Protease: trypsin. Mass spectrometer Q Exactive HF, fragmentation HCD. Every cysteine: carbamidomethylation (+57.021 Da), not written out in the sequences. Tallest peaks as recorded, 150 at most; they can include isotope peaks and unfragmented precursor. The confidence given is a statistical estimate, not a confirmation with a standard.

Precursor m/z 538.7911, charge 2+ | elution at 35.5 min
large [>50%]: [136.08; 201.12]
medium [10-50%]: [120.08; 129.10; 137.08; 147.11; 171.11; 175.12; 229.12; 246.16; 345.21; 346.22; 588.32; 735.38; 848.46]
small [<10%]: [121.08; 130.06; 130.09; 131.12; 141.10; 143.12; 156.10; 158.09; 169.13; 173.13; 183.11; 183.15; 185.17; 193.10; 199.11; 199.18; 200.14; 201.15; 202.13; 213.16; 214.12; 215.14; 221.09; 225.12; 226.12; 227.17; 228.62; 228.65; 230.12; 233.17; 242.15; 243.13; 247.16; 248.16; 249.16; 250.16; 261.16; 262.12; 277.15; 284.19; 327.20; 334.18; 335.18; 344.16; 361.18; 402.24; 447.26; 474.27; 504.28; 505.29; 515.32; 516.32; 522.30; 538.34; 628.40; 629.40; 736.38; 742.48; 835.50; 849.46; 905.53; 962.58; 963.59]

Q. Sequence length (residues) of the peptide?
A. 9 residues.

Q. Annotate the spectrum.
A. 120.08 imm(F), 121.08 imm(F) M+1, 158.09 y1-NH3, 175.12 y1, 201.12 a2, 202.13 a2 M+1, 229.12 b2, 230.12 b2 M+1, 246.16 y2, 247.16 y2 M+1, 344.16 y3-NH3, 361.18 y3, 474.27 y4, 735.38 y6, 736.38 y6 M+1, 848.46 y7, 849.46 y7 M+1

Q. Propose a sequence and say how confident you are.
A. DILFNIDAR
Est. probability: 0.99
Further peaks fit a co-eluting peptide: IGYLLGLPTK, 2+, precursor 537.83. Ions: 147.11 y1, 171.11 b2, 248.16 y2, 334.18 b3, 345.21 y3, 515.32 y5, 628.40 y6